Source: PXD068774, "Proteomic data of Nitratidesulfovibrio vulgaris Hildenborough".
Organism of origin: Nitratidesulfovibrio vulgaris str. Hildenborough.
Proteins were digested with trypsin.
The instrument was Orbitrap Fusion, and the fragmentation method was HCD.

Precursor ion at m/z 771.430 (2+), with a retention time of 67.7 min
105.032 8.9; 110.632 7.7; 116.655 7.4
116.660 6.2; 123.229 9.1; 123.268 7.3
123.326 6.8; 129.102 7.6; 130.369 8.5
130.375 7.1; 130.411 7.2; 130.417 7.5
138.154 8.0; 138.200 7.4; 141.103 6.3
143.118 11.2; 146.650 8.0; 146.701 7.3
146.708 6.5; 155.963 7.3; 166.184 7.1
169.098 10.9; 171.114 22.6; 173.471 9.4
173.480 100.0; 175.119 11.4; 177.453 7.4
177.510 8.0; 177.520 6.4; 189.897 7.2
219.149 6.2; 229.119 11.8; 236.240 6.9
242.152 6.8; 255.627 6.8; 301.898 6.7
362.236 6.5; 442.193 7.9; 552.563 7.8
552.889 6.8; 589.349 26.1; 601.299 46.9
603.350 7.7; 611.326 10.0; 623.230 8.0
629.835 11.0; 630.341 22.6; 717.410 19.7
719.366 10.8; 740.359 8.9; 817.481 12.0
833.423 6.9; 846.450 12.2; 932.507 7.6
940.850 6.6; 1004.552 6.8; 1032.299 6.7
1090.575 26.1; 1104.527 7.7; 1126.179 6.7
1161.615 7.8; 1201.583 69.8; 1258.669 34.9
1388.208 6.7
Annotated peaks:
143.12	a2+
171.11	b2+
175.12	y1+
603.35	y5+
629.84	y12++
817.48	y7+
932.51	y8+
1090.58	y10+
1161.62	y11+
1258.67	y12+
Candidate peptides: {"AVLPASADTITVLDR": "very strong, 99%"}
PTMs: none
Chemical formula: C67H116N18O23
Bonds covered: 8 of 14
Taxon: Nitratidesulfovibrio vulgaris
Termini: one end was not made by the enzyme
Residues whose order the peaks leave open: A1-V2, S6-A7, T9-I10, T11-D14